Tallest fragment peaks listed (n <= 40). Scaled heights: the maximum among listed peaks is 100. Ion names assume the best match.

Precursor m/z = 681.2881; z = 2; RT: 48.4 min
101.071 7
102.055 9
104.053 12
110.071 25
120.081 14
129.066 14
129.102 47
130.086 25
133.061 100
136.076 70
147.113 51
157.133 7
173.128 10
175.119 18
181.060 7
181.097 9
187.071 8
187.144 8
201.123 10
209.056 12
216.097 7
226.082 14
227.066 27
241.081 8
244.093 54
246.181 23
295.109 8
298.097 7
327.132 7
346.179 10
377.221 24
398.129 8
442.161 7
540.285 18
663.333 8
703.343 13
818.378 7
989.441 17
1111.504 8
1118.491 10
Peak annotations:
101.071  immonium Q
102.055  immonium E
104.053  immonium M
129.102  y1-H2O
130.086  y1-NH3
136.076  immonium Y
147.113  y1
187.071  EG internal
216.097  a2
226.082  b2-H2O
227.066  b2-NH3
244.093  b2
246.181  y2
295.109  YM internal
327.132  YY internal
377.221  y3
442.161  DYY internal
540.285  y4
703.343  y5
818.378  y6
989.441  y8
1118.491  y9
Sequence: DQEGNDYYMVK, 99%
Mods: none; Calculated mass: 1360.5605 Da; Precursor error: +0.8 ppm; Neutral mass: 1360.562 Da; Residues whose order the peaks leave open: D1-Q2, G4-N5

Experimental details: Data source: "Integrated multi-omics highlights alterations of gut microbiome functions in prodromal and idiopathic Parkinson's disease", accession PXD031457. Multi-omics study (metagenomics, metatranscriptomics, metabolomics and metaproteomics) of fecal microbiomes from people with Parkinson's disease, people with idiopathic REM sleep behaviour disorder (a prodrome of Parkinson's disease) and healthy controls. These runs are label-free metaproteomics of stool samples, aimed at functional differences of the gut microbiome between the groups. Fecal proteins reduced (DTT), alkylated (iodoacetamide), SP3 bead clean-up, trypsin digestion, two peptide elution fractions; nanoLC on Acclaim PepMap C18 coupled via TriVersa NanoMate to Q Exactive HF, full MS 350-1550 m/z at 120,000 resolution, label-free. Conditions of this sample: organism: human gut metagenome; material: feces. Proteins were digested with trypsin. Tandem mass spectra were obtained on Q Exactive HF.